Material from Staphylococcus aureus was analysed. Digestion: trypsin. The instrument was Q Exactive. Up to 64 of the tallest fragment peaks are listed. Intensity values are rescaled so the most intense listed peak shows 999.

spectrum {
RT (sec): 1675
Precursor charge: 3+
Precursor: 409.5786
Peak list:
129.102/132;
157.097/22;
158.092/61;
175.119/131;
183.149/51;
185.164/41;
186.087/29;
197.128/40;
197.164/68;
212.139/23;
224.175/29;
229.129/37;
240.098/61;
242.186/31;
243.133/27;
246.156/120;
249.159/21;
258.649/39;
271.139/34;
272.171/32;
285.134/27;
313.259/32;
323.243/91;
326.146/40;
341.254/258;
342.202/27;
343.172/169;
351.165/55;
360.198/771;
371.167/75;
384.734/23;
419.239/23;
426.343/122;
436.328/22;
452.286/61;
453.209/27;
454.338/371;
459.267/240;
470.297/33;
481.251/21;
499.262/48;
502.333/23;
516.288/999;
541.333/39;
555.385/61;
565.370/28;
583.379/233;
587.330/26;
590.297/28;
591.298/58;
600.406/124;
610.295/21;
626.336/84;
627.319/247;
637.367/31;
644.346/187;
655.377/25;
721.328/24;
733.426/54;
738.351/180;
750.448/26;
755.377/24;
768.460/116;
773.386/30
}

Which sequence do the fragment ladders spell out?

A precursor at m/z 409.5786 with charge 3+ means a neutral mass of 1225.714 Da.

y ions read from the C-terminal end; the starting point is water plus a proton (19.018):
y1 175.119: +156.101 = R
y2 246.156: +71.037 = A
y3 360.198: +114.042 = N
y4 459.267: +99.069 = V
y5 516.288: +57.021 = G
y6 644.346: +128.058 = Q
y7 773.386: +129.040 = E
Taking the last y ion from MH+ leaves 453.34 = an unresolved gap

b series read N-terminus first; origin at a proton (1.007):
b2 242.186: +241.179 = possibly K + L/I (order not shown)
b3 341.254: +99.068 = V
b4 454.338: +113.084 = L/I
b5 583.379: +129.041 = E
b7 768.460: +185.081 = possibly A + N, or G + Q (order not shown)

Putting the steps together: <gap 241.179>VLEQGVNAR. This is not a full sequence. Read L as L or I.

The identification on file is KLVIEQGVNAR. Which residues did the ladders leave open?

- KL: calculated 241.179, observed 241.179
The whole peptide comes to 1225.714 Da, against 1225.714 measured.

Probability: 99%
Fragment assignments: 129.102 = internal-GV-CO, 157.097 = internal-GV, 158.092 = y(1)-NH3, 175.119 = y(1), 186.087 = internal-QG, 224.175 = b(2)-H2O, 229.129 = y(2)-NH3, 242.186 = b(2), 243.133 = internal-IE, 246.156 = y(2), 258.649 = y(5) 2+, 271.139 = internal-GVN, 313.259 = a(3), 323.243 = b(3)-H2O, 341.254 = b(3), 342.202 = internal-VIE, 343.172 = y(3)-NH3, 360.198 = y(3), 384.734 = b(7) 2+, 426.343 = a(4), 436.328 = b(4)-H2O, 454.338 = b(4), 459.267 = y(4), 499.262 = y(5)-NH3, 516.288 = y(5), 555.385 = a(5), 565.370 = b(5)-H2O, 583.379 = b(5), 627.319 = y(6)-NH3, 644.346 = y(6), 750.448 = b(7)-H2O, 755.377 = y(7)-H2O, 768.460 = b(7), 773.386 = y(7)